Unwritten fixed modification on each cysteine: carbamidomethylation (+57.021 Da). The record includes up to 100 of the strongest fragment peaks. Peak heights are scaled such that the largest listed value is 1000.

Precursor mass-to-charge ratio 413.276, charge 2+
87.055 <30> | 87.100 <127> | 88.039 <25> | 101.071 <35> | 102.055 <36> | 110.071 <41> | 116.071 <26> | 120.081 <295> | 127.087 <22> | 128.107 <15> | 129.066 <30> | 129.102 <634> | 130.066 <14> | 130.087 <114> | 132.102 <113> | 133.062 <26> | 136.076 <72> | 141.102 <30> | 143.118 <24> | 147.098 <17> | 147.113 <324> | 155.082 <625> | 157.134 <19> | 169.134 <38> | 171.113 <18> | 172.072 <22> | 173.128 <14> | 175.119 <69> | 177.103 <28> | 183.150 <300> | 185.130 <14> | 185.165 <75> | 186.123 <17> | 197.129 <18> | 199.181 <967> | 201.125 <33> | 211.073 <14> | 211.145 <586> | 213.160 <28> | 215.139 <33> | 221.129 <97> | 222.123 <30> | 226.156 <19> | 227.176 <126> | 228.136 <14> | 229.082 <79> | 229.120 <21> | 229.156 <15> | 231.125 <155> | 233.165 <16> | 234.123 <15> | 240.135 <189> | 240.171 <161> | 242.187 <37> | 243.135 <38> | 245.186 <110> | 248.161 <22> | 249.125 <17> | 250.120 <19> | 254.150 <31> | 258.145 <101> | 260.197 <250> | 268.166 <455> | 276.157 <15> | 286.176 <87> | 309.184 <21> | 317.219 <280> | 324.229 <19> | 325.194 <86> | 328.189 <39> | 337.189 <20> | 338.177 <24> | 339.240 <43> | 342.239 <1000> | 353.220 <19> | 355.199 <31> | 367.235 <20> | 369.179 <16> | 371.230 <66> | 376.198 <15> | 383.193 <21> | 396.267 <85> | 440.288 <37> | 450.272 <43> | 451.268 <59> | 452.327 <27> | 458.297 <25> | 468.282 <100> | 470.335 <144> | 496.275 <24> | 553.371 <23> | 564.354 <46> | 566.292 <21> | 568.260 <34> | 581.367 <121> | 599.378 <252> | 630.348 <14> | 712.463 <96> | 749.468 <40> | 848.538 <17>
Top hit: LIEKPLL 0.99
Modifications: none
Theoretical neutral mass: 824.5371 Da
Matched intensity: 33%
Bond coverage: 6 of 6
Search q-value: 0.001
From protein: Cytochrome c oxidase polypeptide Vb (100134926, Q1HPX0)
Residues: 116-122
Neutral mass: 824.537 Da
Residues the ladder does not order: none
Fragment assignments: immonium E 102.055, y1+ 132.102, a2+ 199.181, b2+ 227.176, y2+ 245.186, y3-H2O+ 324.229, int EKP-H2O 337.189, int KPL 339.240, y3+ 342.239, int IEK-H2O 353.220, int EKP 355.199, int IEK 371.230, y4-H2O+ 452.327, int IEKP 468.282, y4+ 470.335, a5+ 553.371, b5+ 581.367, y5+ 599.378, y6+ 712.463

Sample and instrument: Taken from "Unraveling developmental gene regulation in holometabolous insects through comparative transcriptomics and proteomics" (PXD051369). Sample origin: Bombyx mori. Cleavage enzyme: trypsin. The peptide ions were fragmented by HCD; the mass spectrometer was Orbitrap Exploris 480.